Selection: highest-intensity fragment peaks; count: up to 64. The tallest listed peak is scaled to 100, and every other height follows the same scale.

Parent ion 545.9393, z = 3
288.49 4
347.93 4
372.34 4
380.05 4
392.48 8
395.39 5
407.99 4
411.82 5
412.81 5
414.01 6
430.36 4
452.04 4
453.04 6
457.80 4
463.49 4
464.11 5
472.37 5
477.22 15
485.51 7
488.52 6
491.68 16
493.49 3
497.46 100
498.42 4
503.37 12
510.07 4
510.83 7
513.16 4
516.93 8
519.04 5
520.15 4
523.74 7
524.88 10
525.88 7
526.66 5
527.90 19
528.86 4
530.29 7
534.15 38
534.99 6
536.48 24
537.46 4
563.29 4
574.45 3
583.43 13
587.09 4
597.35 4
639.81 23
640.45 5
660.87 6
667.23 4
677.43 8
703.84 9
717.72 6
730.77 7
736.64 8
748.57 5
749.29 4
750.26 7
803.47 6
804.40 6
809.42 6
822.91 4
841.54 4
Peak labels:
288.49 → y2 +LR
534.15 → y4 +VM(ox)
639.81 → y11(2+)
703.84 → y12(2+) +Q
488.52 → b4
534.99 → y4 13C
What it could be:
1. ETQEQTSGQLVM(ox)LR [probable]
Calculated mass: 1634.7934 Da
Mass error: +1.6 ppm
Backbone bonds with an ion: 5 of 13
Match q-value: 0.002
Protein: EF-hand calcium-binding domain-containing protein 4B (CRACR2A, Q9BSW2)
Taxon: Homo sapiens
Neutral mass: 1634.796 Da

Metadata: Species: Homo sapiens. Experimental condition: strain: ABC-1; material: cells; health: lung adenocarcinoma. Enzyme used for proteolysis: trypsin. MS/MS on LTQ Orbitrap, fragmentation by CID. Fragments were measured at unit resolution, so match them within 0.5 m/z.